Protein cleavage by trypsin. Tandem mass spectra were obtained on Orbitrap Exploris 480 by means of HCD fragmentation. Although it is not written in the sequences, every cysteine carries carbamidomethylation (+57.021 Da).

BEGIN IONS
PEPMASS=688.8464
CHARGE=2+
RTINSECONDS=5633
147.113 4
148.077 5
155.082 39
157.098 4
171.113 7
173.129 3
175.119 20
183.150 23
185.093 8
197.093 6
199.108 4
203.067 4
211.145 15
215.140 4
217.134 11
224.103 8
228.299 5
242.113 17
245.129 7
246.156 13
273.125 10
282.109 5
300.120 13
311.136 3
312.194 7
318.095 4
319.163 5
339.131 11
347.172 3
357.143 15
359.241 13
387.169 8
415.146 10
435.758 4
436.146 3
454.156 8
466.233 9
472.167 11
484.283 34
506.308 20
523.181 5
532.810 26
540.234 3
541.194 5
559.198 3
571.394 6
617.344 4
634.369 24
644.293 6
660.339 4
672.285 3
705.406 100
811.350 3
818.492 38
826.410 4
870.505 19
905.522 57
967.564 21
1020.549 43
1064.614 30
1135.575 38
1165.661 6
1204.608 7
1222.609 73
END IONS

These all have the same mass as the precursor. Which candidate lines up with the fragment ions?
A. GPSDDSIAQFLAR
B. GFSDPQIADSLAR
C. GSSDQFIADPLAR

A, GPSDDSIAQFLAR.

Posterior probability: 99%
Explained peaks: 155.082 b2; 157.098 PS-CO internal; 175.119 y1; 185.093 PS internal; 203.067 SD internal; 224.103 b3-H2O; 242.113 b3; 246.156 y2; 282.109 PSD-H2O internal; 300.120 PSD internal; 318.095 SDD internal; 339.131 b4-H2O; 347.172 AQF internal; 357.143 b4; 359.241 y3; 415.146 PSDD internal; 454.156 b5-H2O; 472.167 b5; 506.308 y4; 541.194 b6-H2O; 559.198 b6; 617.344 y5-NH3; 634.369 y5; 644.293 a7; 660.339 y12^2; 672.285 b7; 705.406 y6; 818.492 y7; 905.522 y8; 1020.549 y9; 1135.575 y10; 1204.608 y11-H2O; 1222.609 y11